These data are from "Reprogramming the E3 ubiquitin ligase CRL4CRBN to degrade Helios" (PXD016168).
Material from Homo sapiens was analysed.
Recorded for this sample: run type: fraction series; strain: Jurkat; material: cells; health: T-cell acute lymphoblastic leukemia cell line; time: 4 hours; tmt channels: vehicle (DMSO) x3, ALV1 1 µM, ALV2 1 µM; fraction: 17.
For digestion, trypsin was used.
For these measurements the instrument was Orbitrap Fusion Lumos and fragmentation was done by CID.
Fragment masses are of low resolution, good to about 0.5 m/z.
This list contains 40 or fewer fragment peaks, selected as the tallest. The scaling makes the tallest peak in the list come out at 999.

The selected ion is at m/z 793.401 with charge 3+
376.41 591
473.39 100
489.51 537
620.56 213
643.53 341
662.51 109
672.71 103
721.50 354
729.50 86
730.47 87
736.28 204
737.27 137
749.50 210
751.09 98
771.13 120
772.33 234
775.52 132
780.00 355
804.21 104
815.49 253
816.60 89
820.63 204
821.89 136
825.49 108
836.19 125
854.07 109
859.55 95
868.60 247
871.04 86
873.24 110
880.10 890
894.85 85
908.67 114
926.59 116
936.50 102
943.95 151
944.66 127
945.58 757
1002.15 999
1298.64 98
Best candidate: (+229.16)-DSTEYTGPESYVAEMIK(+229.16), 99%
Modified residues: a TMT 6/10/11-plex tag on the N-terminus and a TMT 6/10/11-plex tag on K17 | Formula: C99[13C]8H166N20[15N]2O36S | Cleavages seen: 9 of 16 | Protein match: Inositol 1,4,5-trisphosphate-gated calcium channel ITPR1 (ITPR1, Q14643) | Position in protein: 2660-2676 | Residues the ladder does not order: D1-E4, G7-Y11
Peak identities:
- 376.41: y1
- 489.51: y2
- 620.56: y3
- 749.50: y4
- 820.63: y5
- 662.51: b4
- 825.49: b5
- 926.59: b6
- 730.47: b11++
- 780.00: b12++
- 815.49: b13++
- 880.10: b14++
- 945.58: b15++
- 1002.15: b16++
- 721.50: b11-H2O++
- 771.13: b12-H2O++
- 871.04: b14-H2O++
- 936.50: b15-H2O++